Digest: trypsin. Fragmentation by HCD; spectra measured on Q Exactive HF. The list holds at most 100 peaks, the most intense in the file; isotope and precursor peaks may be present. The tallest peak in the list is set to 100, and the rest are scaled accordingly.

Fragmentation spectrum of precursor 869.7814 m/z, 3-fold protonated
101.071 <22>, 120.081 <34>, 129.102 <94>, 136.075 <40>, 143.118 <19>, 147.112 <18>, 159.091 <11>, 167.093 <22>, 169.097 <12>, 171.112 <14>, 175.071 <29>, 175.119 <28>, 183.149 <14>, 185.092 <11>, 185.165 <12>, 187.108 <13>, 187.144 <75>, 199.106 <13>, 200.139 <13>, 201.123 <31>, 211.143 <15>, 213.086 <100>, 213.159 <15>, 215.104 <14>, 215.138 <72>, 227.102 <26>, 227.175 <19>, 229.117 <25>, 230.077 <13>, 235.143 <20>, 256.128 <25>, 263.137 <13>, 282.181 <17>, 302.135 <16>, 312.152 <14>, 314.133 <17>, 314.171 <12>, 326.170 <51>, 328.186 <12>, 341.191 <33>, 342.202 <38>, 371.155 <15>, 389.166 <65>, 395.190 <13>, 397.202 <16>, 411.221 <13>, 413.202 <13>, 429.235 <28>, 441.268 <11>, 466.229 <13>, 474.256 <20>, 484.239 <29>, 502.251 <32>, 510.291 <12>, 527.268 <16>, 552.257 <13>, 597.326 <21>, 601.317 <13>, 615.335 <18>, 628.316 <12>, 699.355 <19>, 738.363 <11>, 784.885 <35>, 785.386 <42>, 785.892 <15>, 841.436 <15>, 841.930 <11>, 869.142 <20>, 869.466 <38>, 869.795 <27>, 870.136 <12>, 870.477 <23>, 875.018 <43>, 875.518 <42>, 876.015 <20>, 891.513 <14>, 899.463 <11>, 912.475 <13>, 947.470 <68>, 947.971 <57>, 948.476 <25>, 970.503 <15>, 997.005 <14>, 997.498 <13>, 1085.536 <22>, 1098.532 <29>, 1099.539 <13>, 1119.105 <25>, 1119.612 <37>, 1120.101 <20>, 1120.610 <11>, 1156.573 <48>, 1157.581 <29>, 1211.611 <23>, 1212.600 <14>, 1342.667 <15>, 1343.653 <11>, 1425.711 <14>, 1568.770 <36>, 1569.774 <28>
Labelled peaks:
m/z 147.112: y1
m/z 341.191: y2
m/z 527.268: y3
m/z 628.316: y4
m/z 699.355: y5
m/z 899.463: y7
m/z 970.503: y8
m/z 1085.536: y9
m/z 1156.573: y10
m/z 1342.667: y12
m/z 1568.770: y14
m/z 784.885: y14^2+
m/z 841.436: y15^2+
m/z 947.470: y17^2+
m/z 997.005: y18^2+
m/z 175.071: b2
m/z 389.166: b4
m/z 502.251: b5
m/z 615.335: b6
m/z 129.102: y1-H2O
m/z 256.128: b3-H2O
m/z 371.155: b4-H2O
m/z 484.239: b5-H2O
m/z 597.326: b6-H2O
m/z 474.256: a5
m/z 302.135: int SVD
m/z 314.133: int PES
m/z 326.170: int PDL
m/z 328.186: int VDI
m/z 342.202: int DIL
m/z 413.202: int PESV
m/z 441.268: int VDIL
m/z 159.091: imm W
m/z 785.386: y14^2+ 13C
m/z 785.892: y14^2+ 13C2
m/z 841.930: y15^2+ 13C
m/z 947.971: y17^2+ 13C
m/z 948.476: y17^2+ 13C2
m/z 997.498: y18^2+ 13C
m/z 1157.581: y10 13C
m/z 1569.774: y14 13C
Shortlist:
1) SSVDILVPDLPESVADATVATWH[Carbamidomethyl]K	90%
Theoretical neutral mass: 2606.3228 Da; Precursor error: -0.2 ppm; Matched intensity: 46%; Bonds covered: 17 of 23; Observed mass: 2606.322 Da; Order not fixed by the main ion series: V3-D4, P8-D9, P11-E12, S13-V14, T18-V19